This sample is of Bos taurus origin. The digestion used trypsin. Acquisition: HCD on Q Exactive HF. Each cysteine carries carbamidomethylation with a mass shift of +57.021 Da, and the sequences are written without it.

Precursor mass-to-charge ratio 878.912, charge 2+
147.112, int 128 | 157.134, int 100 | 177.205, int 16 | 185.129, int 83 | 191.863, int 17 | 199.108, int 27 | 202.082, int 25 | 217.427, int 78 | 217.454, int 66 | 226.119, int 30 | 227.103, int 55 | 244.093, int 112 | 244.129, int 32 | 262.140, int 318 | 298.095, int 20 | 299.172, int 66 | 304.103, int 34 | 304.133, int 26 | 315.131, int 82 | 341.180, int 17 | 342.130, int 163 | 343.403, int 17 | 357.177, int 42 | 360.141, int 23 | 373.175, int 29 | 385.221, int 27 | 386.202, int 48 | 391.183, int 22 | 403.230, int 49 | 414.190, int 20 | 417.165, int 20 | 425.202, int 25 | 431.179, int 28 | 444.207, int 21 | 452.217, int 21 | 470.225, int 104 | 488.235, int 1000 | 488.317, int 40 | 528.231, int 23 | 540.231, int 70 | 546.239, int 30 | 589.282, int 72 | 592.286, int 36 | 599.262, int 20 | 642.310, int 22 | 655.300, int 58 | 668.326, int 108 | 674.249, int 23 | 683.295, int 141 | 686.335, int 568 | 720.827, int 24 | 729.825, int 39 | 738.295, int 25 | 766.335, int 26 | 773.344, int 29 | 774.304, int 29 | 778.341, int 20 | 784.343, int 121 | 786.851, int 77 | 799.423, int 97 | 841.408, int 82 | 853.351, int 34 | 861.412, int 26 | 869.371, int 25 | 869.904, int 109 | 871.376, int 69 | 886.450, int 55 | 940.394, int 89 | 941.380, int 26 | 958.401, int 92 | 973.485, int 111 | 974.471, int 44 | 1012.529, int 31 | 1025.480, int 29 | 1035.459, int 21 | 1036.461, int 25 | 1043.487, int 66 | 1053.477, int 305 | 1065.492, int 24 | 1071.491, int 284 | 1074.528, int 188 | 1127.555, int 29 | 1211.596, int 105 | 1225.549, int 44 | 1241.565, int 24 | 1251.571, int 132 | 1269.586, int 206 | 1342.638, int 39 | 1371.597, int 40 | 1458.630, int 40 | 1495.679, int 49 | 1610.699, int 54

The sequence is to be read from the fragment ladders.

Neutral mass 1755.809 Da (precursor m/z 878.912, 2+).

y series, reading in from the C-terminus, initial value water plus a proton (19.018):
y1 147.112: +128.094 = K
y2 262.140: +115.028 = D
y3 391.183: +129.043 = E
y4 488.235: +97.052 = P
y5 589.282: +101.047 = T
y6 686.335: +97.053 = P
y7 799.423: +113.088 = L/I
y8 886.450: +87.027 = S
y9 973.485: +87.035 = S
y10 1074.528: +101.043 = T
y11 1211.596: +137.068 = H
MH+ exceeds the last y ion by 545.22, corresponding to an unread stretch

Take a proton (1.007) as the start and read the b series from the N-terminus:
b2 185.129: +184.122 = possibly A + L/I (order not shown)
b3 299.172: +114.043 = N
b4 386.202: +87.030 = S
b5 546.239: +160.037 = C(+57.02)
b6 683.295: +137.056 = H
b7 784.343: +101.048 = T
b8 871.376: +87.033 = S
b9 958.401: +87.025 = S
b10 1071.491: +113.090 = L/I
b12 1269.586: +198.095 = possibly P + T (order not shown)
b14 1495.679: +226.093 = possibly E + P (order not shown)
b15 1610.699: +115.020 = D
From the final b ion to the whole peptide (MH+ minus water): 128.11 = K

Combined: [184.122]NSCHTSSLPTPEDK. These steps give only the mass of each gap. L = Leu or Ile.

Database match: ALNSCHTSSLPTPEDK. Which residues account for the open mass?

The gap of 184.122 is AL, calculated 184.121.
Its calculated mass is 1755.810 Da, and the precursor gives 1755.809.

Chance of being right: 99%
Assigned peaks:
ion	m/z
y1	147.112
a2	157.134
b2	185.129
PT internal	199.108
NS internal	202.082
PE internal	227.103
y2-H2O	244.129
y2	262.140
CH internal	298.095
b3	299.172
PED internal	342.130
y3-H2O	373.175
b4	386.202
y3	391.183
PTPE internal	425.202
y4-H2O	470.225
y4	488.235
b5-H2O	528.231
PTPED internal	540.231
b5	546.239
y5	589.282
a6	655.300
y6-H2O	668.326
b6	683.295
y6	686.335
y13-H2O^2	720.827
y13^2	729.825
b7-H2O	766.335
y14-NH3^2	778.341
b7	784.343
y14^2	786.851
y7	799.423
b8-H2O	853.351
p-H2O^2	869.904
b8	871.376
y8	886.450
b9-H2O	940.394
b9-NH3	941.380
b9	958.401
y9	973.485
a10	1043.487
b10-H2O	1053.477
b10	1071.491
y10	1074.528
y11	1211.596
b12-H2O	1251.571
b12	1269.586
y12	1371.597
y13	1458.630
b14	1495.679
b15	1610.699